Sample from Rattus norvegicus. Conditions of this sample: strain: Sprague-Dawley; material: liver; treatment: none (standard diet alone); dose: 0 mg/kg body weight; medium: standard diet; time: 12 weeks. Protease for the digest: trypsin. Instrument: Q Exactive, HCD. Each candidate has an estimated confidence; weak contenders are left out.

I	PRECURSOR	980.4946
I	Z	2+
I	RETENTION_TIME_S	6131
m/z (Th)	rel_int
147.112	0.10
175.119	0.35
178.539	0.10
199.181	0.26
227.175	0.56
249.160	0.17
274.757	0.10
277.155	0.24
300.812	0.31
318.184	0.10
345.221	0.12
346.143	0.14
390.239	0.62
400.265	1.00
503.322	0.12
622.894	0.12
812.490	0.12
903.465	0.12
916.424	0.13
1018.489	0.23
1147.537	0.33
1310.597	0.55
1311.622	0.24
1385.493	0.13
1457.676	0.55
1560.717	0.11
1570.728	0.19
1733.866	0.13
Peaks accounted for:
m/z 175.119: y1 +R
m/z 400.265: y3 +PK
m/z 903.465: y7
m/z 1018.489: y8 +D
m/z 1147.537: y9 +E
m/z 1310.597: y10 +Y
m/z 1457.676: y11 +F
m/z 1570.728: y12 +L
m/z 227.175: b2 +IL
m/z 390.239: b3 +Y
m/z 503.322: b4 +L
m/z 1560.717: b12
m/z 199.181: a2
m/z 249.160: internal LY-28
m/z 277.155: internal LY
Suggested sequence: ILYLFYEDMKEDPKR
Confidence: 99%
Modifications: none
Share of listed intensity explained: 75%
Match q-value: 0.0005
Residues whose order the peaks leave open: M9-D12, P13-K14